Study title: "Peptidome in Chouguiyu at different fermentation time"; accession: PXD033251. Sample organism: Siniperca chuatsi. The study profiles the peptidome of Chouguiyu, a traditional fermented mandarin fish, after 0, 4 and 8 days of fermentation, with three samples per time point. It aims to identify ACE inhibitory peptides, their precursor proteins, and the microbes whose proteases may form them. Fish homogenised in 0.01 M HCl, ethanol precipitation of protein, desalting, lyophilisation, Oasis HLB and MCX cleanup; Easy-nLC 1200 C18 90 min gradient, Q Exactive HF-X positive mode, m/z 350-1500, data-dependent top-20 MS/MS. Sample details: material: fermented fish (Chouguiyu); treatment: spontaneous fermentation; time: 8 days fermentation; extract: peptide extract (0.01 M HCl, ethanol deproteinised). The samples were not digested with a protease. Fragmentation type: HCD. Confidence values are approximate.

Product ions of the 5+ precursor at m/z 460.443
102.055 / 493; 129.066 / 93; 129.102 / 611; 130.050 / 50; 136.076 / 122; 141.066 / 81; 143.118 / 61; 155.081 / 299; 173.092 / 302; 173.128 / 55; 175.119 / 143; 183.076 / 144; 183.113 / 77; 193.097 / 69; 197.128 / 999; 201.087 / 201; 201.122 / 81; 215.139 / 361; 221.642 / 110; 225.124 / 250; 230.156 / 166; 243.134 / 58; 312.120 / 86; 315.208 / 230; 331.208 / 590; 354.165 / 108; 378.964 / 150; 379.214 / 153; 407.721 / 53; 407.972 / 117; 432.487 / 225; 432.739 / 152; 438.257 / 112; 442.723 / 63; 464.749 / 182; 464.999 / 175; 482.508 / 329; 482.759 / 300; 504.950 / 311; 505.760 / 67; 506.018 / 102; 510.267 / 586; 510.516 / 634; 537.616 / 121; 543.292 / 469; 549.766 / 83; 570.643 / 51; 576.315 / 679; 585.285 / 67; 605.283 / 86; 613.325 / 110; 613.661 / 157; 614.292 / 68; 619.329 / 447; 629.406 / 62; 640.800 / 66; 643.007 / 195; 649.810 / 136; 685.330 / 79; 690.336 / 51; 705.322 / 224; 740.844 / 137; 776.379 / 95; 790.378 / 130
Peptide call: ELEAEVDAEQRRGADAVKGVR
Match confidence: very strong
PTMs: none | Monoisotopic mass: 2297.1724 Da | Explained intensity: 37% | Cleavages seen: 11 of 20 | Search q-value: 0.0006 | Neutral mass: 2297.179 Da | Residues whose order the peaks leave open: E1-L2, A8-E9, Q10-D15, A16-V17, G19-V20
Marked peaks:
| m/z | ion |
|---|---|
| 102.055 | a1 |
| 175.119 | y1 |
| 215.139 | a2 |
| 221.642 | y4-NH3^2+ |
| 225.124 | b2-H2O |
| 230.156 | y4^2+ |
| 243.134 | b2 |
| 315.208 | y6^2+ |
| 331.208 | y3 |
| 354.165 | b3-H2O |
| 438.257 | y12^3+ |
| 504.950 | y14^3+ |
| 543.292 | y15^3+ |
| 576.315 | y16^3+ |
| 619.329 | y17^3+ |
| 629.406 | y6 |
| 643.007 | y18^3+ |